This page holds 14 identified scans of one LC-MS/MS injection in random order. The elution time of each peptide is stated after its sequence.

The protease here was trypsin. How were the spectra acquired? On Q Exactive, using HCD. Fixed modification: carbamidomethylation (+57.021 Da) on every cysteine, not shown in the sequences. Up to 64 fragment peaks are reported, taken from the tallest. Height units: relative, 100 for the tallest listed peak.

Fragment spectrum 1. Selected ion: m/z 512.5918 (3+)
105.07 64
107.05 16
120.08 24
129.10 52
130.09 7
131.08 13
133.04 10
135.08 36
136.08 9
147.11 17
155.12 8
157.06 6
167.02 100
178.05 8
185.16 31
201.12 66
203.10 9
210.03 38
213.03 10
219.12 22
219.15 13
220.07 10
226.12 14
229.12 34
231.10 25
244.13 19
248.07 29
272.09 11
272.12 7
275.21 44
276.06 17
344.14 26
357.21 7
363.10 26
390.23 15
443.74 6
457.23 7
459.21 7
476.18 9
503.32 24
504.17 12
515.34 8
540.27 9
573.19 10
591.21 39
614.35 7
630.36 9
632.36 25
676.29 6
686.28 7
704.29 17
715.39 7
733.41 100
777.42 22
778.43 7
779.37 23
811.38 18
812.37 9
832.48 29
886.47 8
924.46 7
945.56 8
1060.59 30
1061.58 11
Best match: SCDIDLVTEIDKK - confident
Interpreted peaks: 733.41 is y6, 129.10 is y1-H2O, 275.21 is y2, 591.21 is b5, 1060.59 is y9, 248.07 is b2, 832.48 is y7, 344.14 is int. DID, 363.10 is b3, 632.36 is y5, 503.32 is y4, 704.29 is b6, 147.11 is y1, 390.23 is y3, 504.17 is int. CDID, 220.07 is a2, 133.04 is immonium C(cam), 573.19 is b5-H2O, 476.18 is b4, 945.56 is y8, 715.39 is y6-H2O, 459.21 is int. TEID, 614.35 is y5-H2O, 457.23 is int. DIDL, 686.28 is b6-H2O, 130.09 is y1-NH3, 357.21 is int. IDK, 676.29 is a6
Recorded at 43.6 min

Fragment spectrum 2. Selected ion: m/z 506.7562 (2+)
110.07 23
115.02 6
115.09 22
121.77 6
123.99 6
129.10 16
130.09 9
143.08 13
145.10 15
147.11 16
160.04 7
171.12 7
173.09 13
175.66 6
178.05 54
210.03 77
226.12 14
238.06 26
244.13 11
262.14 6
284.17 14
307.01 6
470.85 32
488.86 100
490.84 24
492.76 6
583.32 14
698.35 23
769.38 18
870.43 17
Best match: AATADGLEHK - confident
Interpreted peaks: 698.35 is y6, 110.07 is immonium H, 115.09 is a2, 769.38 is y7, 870.43 is y8, 129.10 is y1-H2O, 147.11 is y1, 226.12 is b3-H2O, 284.17 is y2, 583.32 is y5, 143.08 is b2, 244.13 is b3, 130.09 is y1-NH3
Recorded at 25.1 min

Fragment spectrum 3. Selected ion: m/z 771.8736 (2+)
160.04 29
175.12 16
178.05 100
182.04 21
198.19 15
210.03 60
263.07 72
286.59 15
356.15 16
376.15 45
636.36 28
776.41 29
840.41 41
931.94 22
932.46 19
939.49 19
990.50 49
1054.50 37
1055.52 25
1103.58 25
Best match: DM[+15.9949]LIDVGM[+15.9949]PVQHR - confident
Interpreted peaks: 263.07 is b2, 376.15 is b3, 840.41 is y7, 1054.50 is y9, 636.36 is y5, 939.49 is y8, 175.12 is y1
Recorded at 39.6 min

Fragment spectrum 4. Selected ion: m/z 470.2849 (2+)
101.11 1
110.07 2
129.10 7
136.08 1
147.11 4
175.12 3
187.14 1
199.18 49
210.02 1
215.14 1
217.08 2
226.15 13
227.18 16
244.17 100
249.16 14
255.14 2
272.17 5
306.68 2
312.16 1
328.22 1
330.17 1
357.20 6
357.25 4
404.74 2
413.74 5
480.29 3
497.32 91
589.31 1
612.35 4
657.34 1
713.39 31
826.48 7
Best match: IITDPKPR - confident
Interpreted peaks: 497.32 is y4, 199.18 is a2, 713.39 is y6, 227.18 is b2, 249.16 is y4^2+, 226.15 is int. PK, 826.48 is y7, 357.20 is y6^2+, 272.17 is y2, 413.74 is y7^2+, 612.35 is y5, 480.29 is y4-NH3, 175.12 is y1, 255.14 is y2-NH3, 217.08 is int. TD, 306.68 is y5^2+, 404.74 is y7-H2O^2+, 312.16 is int. ITD-H2O, 215.14 is int. IT, 101.11 is immonium K, 330.17 is int. ITD, 187.14 is int. IT-CO, 328.22 is b3
Recorded at 27.2 min

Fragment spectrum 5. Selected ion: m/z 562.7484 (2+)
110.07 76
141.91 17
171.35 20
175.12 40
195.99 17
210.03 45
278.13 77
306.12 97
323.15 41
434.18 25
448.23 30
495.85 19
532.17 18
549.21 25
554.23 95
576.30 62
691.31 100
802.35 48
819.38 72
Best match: [-17.0265]-QGHQDQCIR - confident
Interpreted peaks: 691.31 is y5, 306.12 is b3, 554.23 is precursor-NH3^2+, 278.13 is a3, 110.07 is immonium H, 819.38 is y6, 576.30 is y4, 802.35 is y6-NH3, 323.15 is int. GHQ, 175.12 is y1, 448.23 is y3, 434.18 is b4, 549.21 is b5, 532.17 is b5-NH3
Recorded at 26.0 min

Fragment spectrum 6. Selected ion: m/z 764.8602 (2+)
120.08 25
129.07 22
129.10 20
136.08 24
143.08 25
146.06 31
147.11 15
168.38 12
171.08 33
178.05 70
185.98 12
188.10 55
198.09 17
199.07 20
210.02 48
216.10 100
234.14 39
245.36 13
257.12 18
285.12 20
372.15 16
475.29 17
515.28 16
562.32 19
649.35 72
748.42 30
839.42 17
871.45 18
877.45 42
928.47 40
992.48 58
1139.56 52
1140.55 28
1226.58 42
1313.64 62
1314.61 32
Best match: NTSSFDEVSSQISK - confident
Interpreted peaks: 216.10 is b2, 649.35 is y6, 1313.64 is y12, 992.48 is y9, 188.10 is a2, 1139.56 is y10, 1226.58 is y11, 877.45 is y8, 234.14 is y2, 748.42 is y7, 120.08 is immonium F, 285.12 is b3-H2O, 199.07 is b2-NH3, 129.10 is y1-H2O, 562.32 is y5, 198.09 is b2-H2O, 475.29 is y4, 372.15 is b4-H2O, 147.11 is y1
Recorded at 40.6 min

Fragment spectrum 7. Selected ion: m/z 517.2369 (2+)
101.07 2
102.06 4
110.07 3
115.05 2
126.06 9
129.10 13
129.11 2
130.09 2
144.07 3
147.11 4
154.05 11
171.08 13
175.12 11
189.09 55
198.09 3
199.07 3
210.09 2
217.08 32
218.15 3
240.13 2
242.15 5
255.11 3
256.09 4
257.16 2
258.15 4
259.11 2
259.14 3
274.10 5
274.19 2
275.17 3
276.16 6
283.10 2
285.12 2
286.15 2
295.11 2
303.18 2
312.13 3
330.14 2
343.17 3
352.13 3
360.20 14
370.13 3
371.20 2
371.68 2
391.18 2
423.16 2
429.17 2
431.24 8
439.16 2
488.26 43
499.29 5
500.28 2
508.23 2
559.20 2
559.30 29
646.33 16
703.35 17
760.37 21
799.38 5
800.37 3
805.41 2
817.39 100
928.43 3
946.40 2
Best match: SEGGGSAGAGGAR - confident
Interpreted peaks: 817.39 is y11, 189.09 is a2, 488.26 is y6, 217.08 is b2, 559.30 is y7, 760.37 is y10, 703.35 is y9, 646.33 is y8, 360.20 is y4, 175.12 is y1, 431.24 is y5, 274.10 is b3, 799.38 is y11-H2O, 102.06 is immonium E, 256.09 is b3-H2O, 370.13 is b5-H2O, 343.17 is y4-NH3, 800.37 is y11-NH3, 928.43 is y12-H2O, 199.07 is b2-H2O, 259.11 is int. GGGS, 303.18 is y3, 508.23 is precursor-H2O^2+, 371.68 is y10-H2O^2+, 115.05 is int. GG, 129.11 is immonium R, 286.15 is y3-NH3
Recorded at 22.3 min

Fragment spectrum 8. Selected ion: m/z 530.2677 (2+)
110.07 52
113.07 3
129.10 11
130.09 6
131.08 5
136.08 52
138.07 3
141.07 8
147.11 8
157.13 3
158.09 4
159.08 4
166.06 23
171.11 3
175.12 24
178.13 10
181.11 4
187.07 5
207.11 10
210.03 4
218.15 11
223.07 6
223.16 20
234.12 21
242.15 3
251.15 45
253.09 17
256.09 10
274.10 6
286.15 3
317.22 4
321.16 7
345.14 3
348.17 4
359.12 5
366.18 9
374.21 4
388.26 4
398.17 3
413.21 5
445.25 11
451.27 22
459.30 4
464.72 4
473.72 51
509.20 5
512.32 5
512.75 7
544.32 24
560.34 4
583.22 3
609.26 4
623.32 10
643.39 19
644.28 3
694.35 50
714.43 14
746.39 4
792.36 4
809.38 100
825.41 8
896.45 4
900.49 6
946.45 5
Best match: LHDAGDIYR - fairly confident
Interpreted peaks: 809.38 is y7, 136.08 is immonium Y, 110.07 is immonium H, 473.72 is y8^2+, 694.35 is y6, 251.15 is b2, 175.12 is y1, 451.27 is y3, 223.16 is a2, 253.09 is int. HD, 623.32 is y5, 366.18 is b3, 321.16 is y2-NH3, 359.12 is int. DAGD, 187.07 is int. DA, 792.36 is y7-NH3, 464.72 is y8-H2O^2+, 158.09 is y1-NH3, 348.17 is b3-H2O, 609.26 is b6
Probably mixed in: GTDAAVVAAQR [z=2] - 159.08 is b2, 274.10 is b3, 345.14 is b4, 374.21 is y3, 445.25 is y4, 544.32 is y5, 643.39 is y6, 714.43 is y7, 900.49 is y9
Recorded at 30.2 min

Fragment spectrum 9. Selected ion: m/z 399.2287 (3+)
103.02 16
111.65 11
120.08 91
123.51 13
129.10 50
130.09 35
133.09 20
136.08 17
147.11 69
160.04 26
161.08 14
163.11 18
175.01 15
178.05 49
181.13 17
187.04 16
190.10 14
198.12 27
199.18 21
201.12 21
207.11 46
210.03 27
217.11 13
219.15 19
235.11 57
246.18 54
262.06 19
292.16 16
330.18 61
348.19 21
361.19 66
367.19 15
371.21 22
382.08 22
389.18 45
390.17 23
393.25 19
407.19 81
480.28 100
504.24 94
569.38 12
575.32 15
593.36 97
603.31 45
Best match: KYDPVLSFVK - confident
Interpreted peaks: 480.28 is y4, 593.36 is y5, 504.24 is b4, 120.08 is immonium F, 407.19 is b3, 147.11 is y1, 330.18 is int. LSF-H2O, 235.11 is int. SF, 246.18 is y2, 129.10 is y1-H2O, 207.11 is int. SF-CO, 603.31 is b5, 389.18 is b3-H2O, 130.09 is y1-NH3, 390.17 is b3-NH3, 201.12 is int. LS, 348.19 is int. LSF, 393.25 is y3, 136.08 is immonium Y, 292.16 is b2
Recorded at 43.4 min

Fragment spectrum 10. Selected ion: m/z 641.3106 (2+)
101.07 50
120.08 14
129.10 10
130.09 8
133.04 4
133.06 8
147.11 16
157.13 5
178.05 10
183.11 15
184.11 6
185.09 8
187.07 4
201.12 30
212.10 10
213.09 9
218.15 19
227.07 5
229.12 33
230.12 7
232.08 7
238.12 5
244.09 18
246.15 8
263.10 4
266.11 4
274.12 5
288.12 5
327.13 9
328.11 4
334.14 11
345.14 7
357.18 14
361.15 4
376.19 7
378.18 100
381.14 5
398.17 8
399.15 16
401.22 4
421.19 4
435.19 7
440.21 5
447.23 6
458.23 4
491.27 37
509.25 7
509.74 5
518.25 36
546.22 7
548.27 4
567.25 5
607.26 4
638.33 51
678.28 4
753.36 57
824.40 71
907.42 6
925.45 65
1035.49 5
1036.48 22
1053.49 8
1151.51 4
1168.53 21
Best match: LDQTADFICAK - confident
Interpreted peaks: 378.18 is y3, 824.40 is y7, 925.45 is y8, 753.36 is y6, 638.33 is y5, 101.07 is immonium Q, 491.27 is y4, 518.25 is y9-H2O^2+, 229.12 is b2, 201.12 is a2, 1036.48 is y9-NH3, 1168.53 is y10, 218.15 is y2, 244.09 is int. DQ, 147.11 is y1, 120.08 is immonium F, 357.18 is b3, 334.14 is int. ADF, 212.10 is int. QT-H2O, 129.10 is y1-H2O, 130.09 is y1-NH3, 435.19 is int. TADF, 230.12 is int. QT, 232.08 is int. CA, 376.19 is int. DFI, 447.23 is int. ADFI, 288.12 is int. TAD, 1035.49 is y9-H2O, 440.21 is b4-H2O, 274.12 is int. IC, 133.04 is immonium C(cam), 361.15 is y3-NH3, 421.19 is int. FIC, 187.07 is int. AD, 1151.51 is y10-NH3, 263.10 is int. DF, 458.23 is b4
Recorded at 42.8 min

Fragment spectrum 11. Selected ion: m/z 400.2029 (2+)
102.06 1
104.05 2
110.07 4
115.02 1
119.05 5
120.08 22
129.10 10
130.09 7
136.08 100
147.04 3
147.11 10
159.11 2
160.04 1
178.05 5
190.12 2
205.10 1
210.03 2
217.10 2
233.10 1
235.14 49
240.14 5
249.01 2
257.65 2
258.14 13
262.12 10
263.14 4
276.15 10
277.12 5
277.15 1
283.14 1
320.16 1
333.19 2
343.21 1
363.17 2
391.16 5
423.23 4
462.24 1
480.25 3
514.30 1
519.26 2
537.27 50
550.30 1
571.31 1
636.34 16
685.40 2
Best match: YVGGFEK - confident
Interpreted peaks: 136.08 is immonium Y, 537.27 is y5, 235.14 is a2, 120.08 is immonium F, 636.34 is y6, 258.14 is y2-H2O, 147.11 is y1, 129.10 is y1-H2O, 276.15 is y2, 262.12 is int. GGF, 130.09 is y1-NH3, 277.12 is int. FE, 391.16 is int. GGFE, 263.14 is b2, 423.23 is y3, 480.25 is y4, 519.26 is y5-H2O, 102.06 is immonium E, 320.16 is b3, 205.10 is int. GF, 462.24 is y4-H2O
Recorded at 32.5 min

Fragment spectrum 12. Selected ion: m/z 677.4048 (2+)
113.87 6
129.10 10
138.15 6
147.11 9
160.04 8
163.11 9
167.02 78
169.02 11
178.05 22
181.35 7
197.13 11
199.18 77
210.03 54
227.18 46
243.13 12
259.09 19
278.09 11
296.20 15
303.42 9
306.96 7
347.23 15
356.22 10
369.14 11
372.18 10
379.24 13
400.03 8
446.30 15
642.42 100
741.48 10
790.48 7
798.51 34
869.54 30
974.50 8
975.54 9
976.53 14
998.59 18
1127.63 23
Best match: LLEEAGVPVVTVK - confident
Interpreted peaks: 642.42 is y6, 199.18 is a2, 227.18 is b2, 798.51 is y8, 869.54 is y9, 1127.63 is y11, 259.09 is int. EE, 998.59 is y10, 296.20 is int. VPV, 347.23 is y3, 446.30 is y4, 243.13 is int. LE, 197.13 is int. VP, 356.22 is b3, 129.10 is y1-H2O, 372.18 is int. LEE, 741.48 is y7, 147.11 is y1
Recorded at 47.9 min

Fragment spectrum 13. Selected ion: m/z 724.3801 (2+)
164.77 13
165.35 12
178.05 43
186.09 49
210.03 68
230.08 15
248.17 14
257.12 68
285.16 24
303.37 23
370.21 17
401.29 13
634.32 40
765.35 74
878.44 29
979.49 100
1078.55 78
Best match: ANALVTIMGTEATR - confident
Interpreted peaks: 979.49 is y9, 1078.55 is y10, 765.35 is y7, 257.12 is b3, 186.09 is b2, 634.32 is y6, 878.44 is y8, 370.21 is b4
Recorded at 49.9 min

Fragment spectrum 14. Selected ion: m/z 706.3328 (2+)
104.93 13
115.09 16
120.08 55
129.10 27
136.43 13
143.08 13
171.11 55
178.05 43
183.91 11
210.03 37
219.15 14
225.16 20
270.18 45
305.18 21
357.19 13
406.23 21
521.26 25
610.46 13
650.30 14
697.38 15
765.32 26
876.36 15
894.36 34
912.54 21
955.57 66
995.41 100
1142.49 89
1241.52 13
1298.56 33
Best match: IGVFTEDEDTTGK - confident
Interpreted peaks: 995.41 is y9, 1142.49 is y10, 171.11 is b2, 120.08 is immonium F, 270.18 is b3, 894.36 is y8, 1298.56 is y12, 129.10 is y1-H2O, 765.32 is y7, 521.26 is y5, 305.18 is y3, 406.23 is y4, 876.36 is y8-H2O, 650.30 is y6
Recorded at 42.1 min